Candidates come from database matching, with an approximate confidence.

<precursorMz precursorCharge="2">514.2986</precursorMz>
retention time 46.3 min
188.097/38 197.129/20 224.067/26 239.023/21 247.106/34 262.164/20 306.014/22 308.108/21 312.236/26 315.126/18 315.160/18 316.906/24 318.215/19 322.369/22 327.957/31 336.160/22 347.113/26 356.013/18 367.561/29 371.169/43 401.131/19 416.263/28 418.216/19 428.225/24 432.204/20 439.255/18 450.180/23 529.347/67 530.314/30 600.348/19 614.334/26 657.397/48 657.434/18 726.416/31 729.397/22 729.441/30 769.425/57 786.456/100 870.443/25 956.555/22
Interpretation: AGLEQLQIR
Estimated probability: 0.99
PTMs: none
Molecular formula: C44H78N14O14
Calculated mass: 1026.5822 Da
Precursor error: +0.4 ppm
Explained intensity: 24%
Backbone bonds with an ion: 4 of 8
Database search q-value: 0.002
Measured neutral mass: 1026.583 Da
Termini: one end was not made by the enzyme
Peak assignments: y3 at 416.263, y4 at 529.347, y6-NH3 at 769.425, y6 at 786.456, y8 at 956.555

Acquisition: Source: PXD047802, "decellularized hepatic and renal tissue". The sample was obtained from Mus musculus. Proteins were digested with trypsin. Measured on impact II.